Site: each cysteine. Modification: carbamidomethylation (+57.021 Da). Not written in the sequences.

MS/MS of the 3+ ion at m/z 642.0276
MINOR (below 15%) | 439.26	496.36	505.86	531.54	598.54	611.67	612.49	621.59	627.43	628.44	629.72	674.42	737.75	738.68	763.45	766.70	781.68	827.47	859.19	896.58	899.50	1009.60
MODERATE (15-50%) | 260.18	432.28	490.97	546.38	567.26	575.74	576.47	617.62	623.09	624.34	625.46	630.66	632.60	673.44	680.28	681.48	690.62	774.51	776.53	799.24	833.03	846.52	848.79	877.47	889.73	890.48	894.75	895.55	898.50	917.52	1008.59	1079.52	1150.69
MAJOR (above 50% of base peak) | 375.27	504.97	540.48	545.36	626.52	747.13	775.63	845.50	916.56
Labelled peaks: 260.18 is y2 +IK; 375.27 is y3 +D; 432.28 is y4 +G; 545.36 is y5 +I; 673.44 is y6 +Q; 774.51 is y7 +T; 845.50 is y8 +A; 916.56 is y9 +A; 623.09 is y12^2+ +TNI; 496.36 is b5; 567.26 is b6 +A; 895.55 is b9 +LTN; 1008.59 is b10 +I; 504.97 is b10^2+; 540.48 is b11^2+ +A; 1150.69 is b12 +A; 575.74 is b12^2+; 626.52 is b13^2+ +T; 690.62 is b14^2+ +Q; 747.13 is b15^2+ +I; 775.63 is b16^2+ +G; 833.03 is b17^2+ +D; 889.73 is b18^2+ +I; 827.47 is y8-H2O; 763.45 is b8-H2O; 877.47 is b9-H2O; 439.26 is b9-H2O^2+; 531.54 is b11-H2O^2+; 617.62 is b13-H2O^2+; 766.70 is b16-H2O^2+; 546.38 is y5 iso1; 674.42 is y6 iso1; 846.52 is y8 iso1; 896.58 is b9 iso1; 917.52 is y9 iso1; 1009.60 is b10 iso1
Leading candidate: [Delta:H(2)C(2)]-LAVGEALTNIAATQIGDIK
How sure: more likely than not
Other candidates: none in contention
Observed mass: 1923.061 Da

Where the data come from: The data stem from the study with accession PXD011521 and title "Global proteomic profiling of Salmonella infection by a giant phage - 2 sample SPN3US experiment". The peptides come from proteins digested with trypsin. Spectra from LTQ Orbitrap Velos. MS2 resolution: low (0.5 m/z tolerance).